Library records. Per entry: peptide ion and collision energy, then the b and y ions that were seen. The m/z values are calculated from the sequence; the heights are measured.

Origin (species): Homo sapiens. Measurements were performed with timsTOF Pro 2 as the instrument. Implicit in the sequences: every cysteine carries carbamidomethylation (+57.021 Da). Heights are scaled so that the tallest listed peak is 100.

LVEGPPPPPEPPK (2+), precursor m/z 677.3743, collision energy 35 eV
MZ:213.160 | h:56.8 | annotation:b2+
MZ:341.218 | h:49.5 | annotation:y3+
MZ:342.202 | h:36.8 | annotation:b3+
MZ:399.224 | h:25.3 | annotation:b4+
MZ:496.277 | h:50.2 | annotation:b5+
MZ:567.314 | h:8.8 | annotation:y5+
MZ:593.329 | h:36.1 | annotation:b6+
MZ:664.366 | h:42.5 | annotation:y6+
MZ:761.419 | h:12.6 | annotation:y7+
MZ:787.435 | h:35.4 | annotation:b8+
MZ:858.472 | h:39.3 | annotation:y8+
MZ:955.525 | h:100.0 | annotation:y9+
MZ:1012.546 | h:28.8 | annotation:y10+
MZ:1013.530 | h:27.4 | annotation:b10+
MZ:1141.589 | h:22.5 | annotation:y11+

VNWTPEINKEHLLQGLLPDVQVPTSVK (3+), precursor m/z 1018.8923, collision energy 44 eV
MZ:501.246 | h:48.7 | annotation:b4+
MZ:531.314 | h:80.7 | annotation:y5+
MZ:993.544 | h:75.3 | annotation:b17++
MZ:1069.589 | h:100.0 | annotation:y10+
MZ:1099.584 | h:81.3 | annotation:b19++
MZ:1277.716 | h:90.0 | annotation:y23++
MZ:1295.757 | h:38.7 | annotation:y12+

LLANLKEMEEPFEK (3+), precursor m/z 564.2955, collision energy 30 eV
MZ:389.685 | h:48.0 | annotation:y6++
MZ:423.224 | h:7.3 | annotation:y3+
MZ:520.277 | h:46.7 | annotation:y4+
MZ:640.316 | h:97.3 | annotation:y10++
MZ:649.319 | h:52.0 | annotation:y5+
MZ:732.856 | h:77.3 | annotation:y12++
MZ:789.398 | h:100.0 | annotation:y13++
MZ:909.402 | h:42.0 | annotation:y7+
MZ:1038.445 | h:60.6 | annotation:y8+
MZ:1166.540 | h:56.7 | annotation:y9+

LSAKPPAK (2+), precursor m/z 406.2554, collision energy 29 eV
MZ:218.150 | h:18.7 | annotation:y2+
MZ:315.203 | h:17.9 | annotation:y3+
MZ:412.255 | h:100.0 | annotation:y4+
MZ:497.308 | h:22.9 | annotation:b5+
MZ:540.350 | h:18.7 | annotation:y5+
MZ:611.388 | h:35.7 | annotation:y6+
MZ:665.398 | h:12.9 | annotation:b7+
MZ:698.420 | h:24.0 | annotation:y7+

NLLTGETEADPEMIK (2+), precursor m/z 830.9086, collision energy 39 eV
MZ:228.134 | h:34.9 | annotation:b2+
MZ:341.218 | h:100.0 | annotation:b3+
MZ:442.266 | h:95.4 | annotation:b4+
MZ:617.333 | h:38.8 | annotation:y5+
MZ:628.330 | h:37.7 | annotation:b6+
MZ:729.378 | h:45.2 | annotation:b7+
MZ:732.360 | h:57.3 | annotation:y6+
MZ:803.397 | h:31.3 | annotation:y7+
MZ:858.420 | h:36.3 | annotation:b8+
MZ:932.439 | h:72.6 | annotation:y8+
MZ:1033.487 | h:67.2 | annotation:y9+
MZ:1044.484 | h:34.5 | annotation:b10+
MZ:1162.530 | h:38.4 | annotation:y10+
MZ:1219.551 | h:40.6 | annotation:y11+
MZ:1320.599 | h:32.7 | annotation:y12+
MZ:1401.620 | h:35.6 | annotation:b13+
MZ:1433.683 | h:40.6 | annotation:y13+
MZ:1514.704 | h:22.4 | annotation:b14+

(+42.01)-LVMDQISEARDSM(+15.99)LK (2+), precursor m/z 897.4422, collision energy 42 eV
MZ:501.238 | h:6.3 | annotation:b4+
MZ:609.291 | h:14.0 | annotation:y5+
MZ:629.296 | h:35.6 | annotation:b5+
MZ:742.380 | h:44.6 | annotation:b6+
MZ:765.392 | h:22.2 | annotation:y6+
MZ:829.412 | h:39.9 | annotation:b7+
MZ:965.472 | h:39.3 | annotation:y8+
MZ:1029.492 | h:21.6 | annotation:b9+
MZ:1052.504 | h:100.0 | annotation:y9+
MZ:1165.588 | h:54.6 | annotation:y10+
MZ:1300.620 | h:22.9 | annotation:b11+

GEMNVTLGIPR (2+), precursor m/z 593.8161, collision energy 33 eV
MZ:272.172 | h:50.7 | annotation:y2+
MZ:385.256 | h:62.0 | annotation:y3+
MZ:432.155 | h:88.0 | annotation:b4+
MZ:442.277 | h:58.9 | annotation:y4+
MZ:531.223 | h:47.8 | annotation:b5+
MZ:555.361 | h:100.0 | annotation:y5+
MZ:656.409 | h:96.3 | annotation:y6+
MZ:745.355 | h:80.6 | annotation:b7+
MZ:755.477 | h:76.9 | annotation:y7+
MZ:869.520 | h:57.5 | annotation:y8+
MZ:915.460 | h:57.5 | annotation:b9+
MZ:1012.513 | h:38.8 | annotation:b10+